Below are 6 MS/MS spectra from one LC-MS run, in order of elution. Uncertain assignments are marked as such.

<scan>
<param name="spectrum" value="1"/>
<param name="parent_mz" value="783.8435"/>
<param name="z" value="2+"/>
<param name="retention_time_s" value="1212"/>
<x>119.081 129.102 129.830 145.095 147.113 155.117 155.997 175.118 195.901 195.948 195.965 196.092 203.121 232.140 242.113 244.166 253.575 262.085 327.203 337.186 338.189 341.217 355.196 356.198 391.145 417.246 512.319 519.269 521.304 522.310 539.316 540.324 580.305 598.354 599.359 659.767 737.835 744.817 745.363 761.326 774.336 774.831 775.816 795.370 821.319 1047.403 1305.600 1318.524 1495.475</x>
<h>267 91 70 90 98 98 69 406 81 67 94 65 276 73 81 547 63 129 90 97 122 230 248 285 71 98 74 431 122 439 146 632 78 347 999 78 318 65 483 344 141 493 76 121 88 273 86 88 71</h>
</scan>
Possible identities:
1. VMC[Carbamidomethyl]NC[Carbamidomethyl]RPEWTGR at M+1 0.80
Assigned peaks: 175.118 (y1) | 203.121 (a2) | 232.140 (y2) | 391.145 (b3) | 519.269 (y4) | 659.767 (y10-17^2) | 745.363 (y6) | 774.336 (p-18^2) | 774.831 (p-17^2) | 821.319 (b6) | 1047.403 (b8) | 1318.524 (y10-17)

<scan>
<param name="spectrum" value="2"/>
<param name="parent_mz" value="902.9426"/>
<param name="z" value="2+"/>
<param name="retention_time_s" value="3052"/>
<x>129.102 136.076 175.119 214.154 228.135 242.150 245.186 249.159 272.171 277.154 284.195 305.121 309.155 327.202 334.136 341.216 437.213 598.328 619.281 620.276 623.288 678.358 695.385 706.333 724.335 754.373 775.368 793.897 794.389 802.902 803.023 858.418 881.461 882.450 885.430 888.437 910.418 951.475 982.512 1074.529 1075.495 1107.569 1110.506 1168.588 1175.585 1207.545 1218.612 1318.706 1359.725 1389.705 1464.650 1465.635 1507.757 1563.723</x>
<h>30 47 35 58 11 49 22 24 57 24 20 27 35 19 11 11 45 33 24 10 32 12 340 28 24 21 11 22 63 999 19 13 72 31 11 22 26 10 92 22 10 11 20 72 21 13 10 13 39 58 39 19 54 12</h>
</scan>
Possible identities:
1. [Carbamidomethyl]-ALVC[Carbamidomethyl]ETSVLDADEGIR 0.40
Assigned peaks: 175.119 (y1) | 214.154 (a2) | 242.150 (b2) | 341.216 (b3) | 724.335 (y13-17^2) | 775.368 (y7) | 888.437 (y8) | 1074.529 (y10) | 1175.585 (y11) | 1464.650 (y13) | 1563.723 (y14)

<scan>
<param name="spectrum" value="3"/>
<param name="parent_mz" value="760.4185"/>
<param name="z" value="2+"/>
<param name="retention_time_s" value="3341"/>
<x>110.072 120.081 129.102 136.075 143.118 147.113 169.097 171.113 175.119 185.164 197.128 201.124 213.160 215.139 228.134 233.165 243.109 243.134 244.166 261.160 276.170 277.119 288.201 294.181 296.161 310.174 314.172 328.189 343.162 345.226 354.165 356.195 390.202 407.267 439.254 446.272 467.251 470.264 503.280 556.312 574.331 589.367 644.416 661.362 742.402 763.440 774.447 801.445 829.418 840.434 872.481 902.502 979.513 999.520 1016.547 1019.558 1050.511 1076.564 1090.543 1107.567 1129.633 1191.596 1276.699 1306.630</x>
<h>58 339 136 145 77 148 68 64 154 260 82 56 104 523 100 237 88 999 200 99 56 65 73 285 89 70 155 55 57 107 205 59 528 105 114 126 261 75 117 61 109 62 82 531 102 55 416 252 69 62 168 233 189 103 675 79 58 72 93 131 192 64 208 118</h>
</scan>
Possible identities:
1. IEFINQLSQTGLR at M+1 0.99
Assigned peaks: 120.081 (imm F) | 143.118 (internal GL-28) | 171.113 (internal GL) | 175.119 (y1) | 201.124 (internal LS) | 215.139 (a2) | 228.134 (internal IN) | 233.165 (internal FI-28) | 243.109 (internal NQ) | 243.134 (b2) | 261.160 (internal FI) | 277.119 (internal EF) | 288.201 (y2) | 345.226 (y3) | 356.195 (internal INQ) | 390.202 (b3) | 446.272 (y4) | 503.280 (b4) | 574.331 (y5) | 661.362 (y6) | 774.447 (y7) | 902.502 (y8) | 999.520 (y9-17) | 1016.547 (y9) | 1129.633 (y10) | 1276.699 (y11)

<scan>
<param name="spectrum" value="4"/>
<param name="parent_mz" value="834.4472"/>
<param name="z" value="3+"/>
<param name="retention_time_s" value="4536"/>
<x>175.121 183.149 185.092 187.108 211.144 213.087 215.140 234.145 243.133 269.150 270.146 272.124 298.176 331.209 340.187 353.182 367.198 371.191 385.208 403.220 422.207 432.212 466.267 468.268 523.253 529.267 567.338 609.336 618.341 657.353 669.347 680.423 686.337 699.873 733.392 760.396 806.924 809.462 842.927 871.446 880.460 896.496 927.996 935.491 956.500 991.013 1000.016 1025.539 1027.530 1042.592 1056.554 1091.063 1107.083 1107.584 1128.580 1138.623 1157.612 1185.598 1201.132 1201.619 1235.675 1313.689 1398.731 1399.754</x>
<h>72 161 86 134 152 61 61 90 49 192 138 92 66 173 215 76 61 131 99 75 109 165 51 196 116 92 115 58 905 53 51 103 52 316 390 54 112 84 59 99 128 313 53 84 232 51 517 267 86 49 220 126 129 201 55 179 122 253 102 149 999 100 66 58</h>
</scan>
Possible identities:
1. VSTTLSGLEGELKGTFFPLTGMSK at M+1 0.90
Assigned peaks: 187.108 (b2) | 234.145 (y2) | 270.146 (b3-18) | 367.198 (y7^2) | 371.191 (b4-18) | 403.220 (internal STTL) | 422.207 (y4) | 523.253 (y5) | 657.353 (y12^2) | 733.392 (y7) | 806.924 (y15^2) | 871.446 (y16^2) | 880.460 (y8) | 927.996 (y17^2) | 956.500 (y18^2) | 991.013 (y19-18^2) | 1000.016 (y19^2) | 1027.530 (y9) | 1056.554 (y20^2) | 1107.083 (y21^2) | 1107.584 (y21^2 13C) | 1128.580 (y10) | 1157.612 (y22^2) | 1185.598 (y11) | 1201.132 (y23^2) | 1313.689 (y12)

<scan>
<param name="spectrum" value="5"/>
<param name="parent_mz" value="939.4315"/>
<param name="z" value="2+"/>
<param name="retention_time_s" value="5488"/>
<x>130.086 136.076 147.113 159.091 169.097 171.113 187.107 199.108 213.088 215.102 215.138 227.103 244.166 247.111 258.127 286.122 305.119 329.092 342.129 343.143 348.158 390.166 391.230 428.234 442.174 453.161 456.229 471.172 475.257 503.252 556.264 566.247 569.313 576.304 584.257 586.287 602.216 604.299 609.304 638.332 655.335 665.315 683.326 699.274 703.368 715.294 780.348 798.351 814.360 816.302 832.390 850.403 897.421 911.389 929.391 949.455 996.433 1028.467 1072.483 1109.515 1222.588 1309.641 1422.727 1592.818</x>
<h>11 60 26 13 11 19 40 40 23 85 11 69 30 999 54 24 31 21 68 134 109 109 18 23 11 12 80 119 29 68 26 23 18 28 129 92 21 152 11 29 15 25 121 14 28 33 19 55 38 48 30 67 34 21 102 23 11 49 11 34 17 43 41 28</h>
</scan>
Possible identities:
1. DVMPDEEIVPEYLTPM 0.85
Assigned peaks: 136.076 (imm Y) | 171.113 (internal TP-28) | 187.107 (a2) | 199.108 (internal TP) | 213.088 (internal PD) | 215.102 (b2) | 215.138 (internal LT) | 227.103 (internal PE) | 247.111 (y2) | 342.129 (internal PDE) | 348.158 (y3) | 390.166 (internal PEY) | 471.172 (internal PDEE) | 475.257 (internal YLTP) | 503.252 (internal PEYL) | 584.257 (internal PDEEI) | 604.299 (internal PEYLT) | 683.326 (internal PDEEIV) | 816.302 (b7) | 832.390 (y7-18) | 850.403 (y7) | 911.389 (b8-18) | 929.391 (b8) | 1028.467 (b9)

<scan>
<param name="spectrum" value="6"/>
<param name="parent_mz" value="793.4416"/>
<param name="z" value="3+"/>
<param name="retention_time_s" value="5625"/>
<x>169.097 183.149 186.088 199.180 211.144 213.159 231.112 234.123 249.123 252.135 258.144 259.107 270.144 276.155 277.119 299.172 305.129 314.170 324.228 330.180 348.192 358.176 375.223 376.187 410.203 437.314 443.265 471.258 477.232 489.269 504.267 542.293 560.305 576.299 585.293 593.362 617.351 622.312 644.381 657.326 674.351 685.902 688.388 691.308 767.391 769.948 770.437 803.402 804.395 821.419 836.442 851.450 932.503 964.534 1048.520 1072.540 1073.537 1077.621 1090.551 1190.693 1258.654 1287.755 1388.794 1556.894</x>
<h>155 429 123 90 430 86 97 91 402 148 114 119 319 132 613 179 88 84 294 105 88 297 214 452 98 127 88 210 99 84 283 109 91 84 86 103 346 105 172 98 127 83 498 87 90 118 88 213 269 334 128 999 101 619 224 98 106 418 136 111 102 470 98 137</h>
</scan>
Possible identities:
1. EFVIANFPATPLLLYALEVEK at M+1 0.99
Assigned peaks: 169.097 (internal PA) | 183.149 (internal PL-28) | 186.088 (internal AN) | 211.144 (internal PL) | 213.159 (internal VI) | 249.123 (a2) | 252.135 (internal PAT-18) | 258.144 (y2-18) | 259.107 (b2-18) | 270.144 (internal PAT) | 276.155 (y2) | 277.119 (b2) | 299.172 (internal IAN) | 314.170 (internal ALE) | 324.228 (internal PLL) | 348.192 (a3) | 358.176 (b3-18) | 375.223 (y3) | 376.187 (b3) | 437.314 (internal PLLL) | 471.258 (b4-18) | 477.232 (internal YALE) | 489.269 (b4) | 504.267 (y4) | 542.293 (b5-18) | 560.305 (b5) | 593.362 (internal PATPLL) | 617.351 (y5) | 644.381 (y11^2) | 657.326 (b6-17) | 674.351 (b6) | 685.902 (y12-18^2) | 688.388 (y6) | 769.948 (y14-18^2) | 770.437 (y14-17^2) | 803.402 (b7-18) | 804.395 (b7-17) | 821.419 (b7) | 851.450 (y7) | 964.534 (y8) | 1072.540 (b10-18) | 1073.537 (b10-17) | 1077.621 (y9) | 1090.551 (b10) | 1190.693 (y10) | 1287.755 (y11) | 1388.794 (y12) | 1556.894 (y14)

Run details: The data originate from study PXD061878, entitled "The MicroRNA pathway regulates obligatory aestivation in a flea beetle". Organism: Psylliodes chrysocephalus. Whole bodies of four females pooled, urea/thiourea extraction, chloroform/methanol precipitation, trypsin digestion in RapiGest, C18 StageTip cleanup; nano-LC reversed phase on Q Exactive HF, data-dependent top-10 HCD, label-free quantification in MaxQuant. Recorded for this sample: material: whole body, adult females (pool of 4). The digestion used trypsin. Fragmentation technique: HCD.